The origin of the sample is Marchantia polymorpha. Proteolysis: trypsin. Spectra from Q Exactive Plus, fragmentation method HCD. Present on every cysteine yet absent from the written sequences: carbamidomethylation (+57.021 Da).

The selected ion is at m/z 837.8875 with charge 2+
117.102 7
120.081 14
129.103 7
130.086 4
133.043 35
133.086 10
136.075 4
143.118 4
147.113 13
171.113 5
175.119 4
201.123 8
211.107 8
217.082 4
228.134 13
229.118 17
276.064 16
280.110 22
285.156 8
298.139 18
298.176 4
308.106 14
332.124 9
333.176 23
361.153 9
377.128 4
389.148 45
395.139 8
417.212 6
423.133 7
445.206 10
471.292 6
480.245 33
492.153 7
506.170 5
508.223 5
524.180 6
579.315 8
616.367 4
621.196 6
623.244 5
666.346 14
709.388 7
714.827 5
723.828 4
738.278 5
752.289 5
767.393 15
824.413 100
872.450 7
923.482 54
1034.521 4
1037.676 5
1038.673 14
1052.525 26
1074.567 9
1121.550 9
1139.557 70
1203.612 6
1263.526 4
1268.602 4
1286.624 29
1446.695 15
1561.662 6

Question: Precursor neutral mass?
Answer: The value is 1673.760 Da, the product of (m/z − 1.00728) and 2.

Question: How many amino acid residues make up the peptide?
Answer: 15 residues in total.

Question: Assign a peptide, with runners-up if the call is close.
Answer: IDCFSEVGTSVFGEK
Assignment confidence: 99%
Not ruled out: none

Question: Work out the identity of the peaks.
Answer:
y8	824.413
y11	1139.557
y9	923.482
b3	389.148
imm C(cam)	133.043
y4	480.245
y12	1286.624
y10	1052.525
y3	333.176
internal CF-CO	280.110
b2	229.118
internal DC	276.064
y7	767.393
y6	666.346
internal CF	308.106
imm F	120.081
y1	147.113
y11-H2O	1121.550
a3	361.153
a2	201.123
y5	579.315
internal CFS	395.139
b2-H2O	211.107
internal DCF	423.133
y1-H2O	129.103
internal CFSE	524.180
b5	623.244
b6	752.289
y13-H2O^2	714.827
y10-H2O	1034.521
y1-NH3	130.086
internal SE	217.082
y13^2	723.828
internal CFS-H2O	377.128
y12-H2O	1268.602
Probably mixed in: VQGWETEDLGEIAVK, charge 2, m/z 837.42; its peaks: b2 228.134, b3 285.156, y6 616.367, y10 1074.567, y11 1203.612